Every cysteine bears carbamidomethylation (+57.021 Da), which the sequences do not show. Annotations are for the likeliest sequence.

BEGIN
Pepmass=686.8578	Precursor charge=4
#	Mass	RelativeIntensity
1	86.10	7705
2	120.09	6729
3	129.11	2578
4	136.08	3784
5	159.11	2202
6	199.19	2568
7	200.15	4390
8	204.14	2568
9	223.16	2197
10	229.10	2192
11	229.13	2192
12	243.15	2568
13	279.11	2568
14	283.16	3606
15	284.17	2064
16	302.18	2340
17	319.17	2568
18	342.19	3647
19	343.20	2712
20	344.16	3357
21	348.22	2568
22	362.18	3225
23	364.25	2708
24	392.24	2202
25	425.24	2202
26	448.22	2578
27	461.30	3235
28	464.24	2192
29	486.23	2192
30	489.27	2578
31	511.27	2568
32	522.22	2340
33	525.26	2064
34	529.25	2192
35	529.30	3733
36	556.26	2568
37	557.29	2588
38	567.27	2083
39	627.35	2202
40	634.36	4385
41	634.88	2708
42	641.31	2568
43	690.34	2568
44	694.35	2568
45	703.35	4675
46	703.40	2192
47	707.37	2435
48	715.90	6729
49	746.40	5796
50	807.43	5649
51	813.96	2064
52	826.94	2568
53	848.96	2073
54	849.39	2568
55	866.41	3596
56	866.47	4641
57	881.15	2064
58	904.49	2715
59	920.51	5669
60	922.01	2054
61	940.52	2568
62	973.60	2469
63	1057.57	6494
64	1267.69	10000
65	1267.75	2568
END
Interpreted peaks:
694.35 y6
807.43 y7 +L
920.51 y8 +I
1057.57 y9 +H
529.30 y9^2+
1267.69 y11 +PL
634.36 y11^2+
715.90 y12^2+ +Y
866.47 y15^2+ +STL
703.35 b6
866.41 b7 +Y
707.37 y12-NH3^2+
813.96 y14-H2O^2+
849.39 b7-NH3
Proposed sequence: NNIDVFYFSTLYPLHILFVEDGK
Confidence: probable, 90%
Elemental formula: C132H190N28O36
Calculated monoisotopic mass: 2743.3898 Da
Error: +4.5 ppm
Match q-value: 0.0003
Protein's organism: Homo sapiens
Measured neutral mass: 2743.402 Da

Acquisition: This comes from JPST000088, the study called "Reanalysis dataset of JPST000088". The sample is from Homo sapiens. Digestion of the proteins employed trypsin. Mass spectrometer used: TripleTOF 5600.